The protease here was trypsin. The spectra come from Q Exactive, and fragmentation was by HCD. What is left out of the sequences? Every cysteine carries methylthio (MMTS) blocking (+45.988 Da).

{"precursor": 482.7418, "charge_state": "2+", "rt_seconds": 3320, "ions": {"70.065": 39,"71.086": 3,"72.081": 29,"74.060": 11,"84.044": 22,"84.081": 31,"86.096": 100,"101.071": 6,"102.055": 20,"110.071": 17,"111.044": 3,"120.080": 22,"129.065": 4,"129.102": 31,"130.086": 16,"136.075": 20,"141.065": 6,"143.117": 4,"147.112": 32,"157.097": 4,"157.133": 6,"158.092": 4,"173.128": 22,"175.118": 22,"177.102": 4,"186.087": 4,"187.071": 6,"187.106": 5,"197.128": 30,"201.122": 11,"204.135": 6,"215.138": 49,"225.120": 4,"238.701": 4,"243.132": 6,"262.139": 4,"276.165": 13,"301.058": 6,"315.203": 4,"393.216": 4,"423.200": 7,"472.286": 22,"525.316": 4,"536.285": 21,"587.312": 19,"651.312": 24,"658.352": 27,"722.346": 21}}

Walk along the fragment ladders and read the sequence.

The neutral mass calculated from the precursor m/z 482.7418 and charge 2+ is 963.469 Da.

y series | from C-terminus | start H2O + H+ (19.018):
y1 175.118: +156.100 = R
y2 276.165: +101.047 = T
y3 423.200: +147.035 = M(+15.99)
y4 536.285: +113.085 = L/I
y5 651.312: +115.027 = D
y6 722.346: +71.034 = A
Gap between the last y ion and the whole peptide (MH+): 242.13 = possibly E + L/I, or K + N

These steps get as far as [gap 242.13]ADLM[+15.9949]TR, leaving the gaps open. Mass does not tell L from I, so L stands for either.

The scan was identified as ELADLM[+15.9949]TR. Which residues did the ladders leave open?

242.13 Da is EL, whose residues add up to 242.127.
Peptide mass: 963.470 Da (calculated).

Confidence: 99%
Annotated peaks: 74.060 -> immonium T, 84.044 -> immonium E-H2O, 86.096 -> immonium L/I, 102.055 -> a1, 158.092 -> y1-NH3, 175.118 -> y1, 215.138 -> a2, 225.120 -> b2-H2O, 243.132 -> b2, 276.165 -> y2, 423.200 -> y3, 472.286 -> y4-CH4SO, 536.285 -> y4, 587.312 -> y5-CH4SO, 651.312 -> y5, 658.352 -> y6-CH4SO, 722.346 -> y6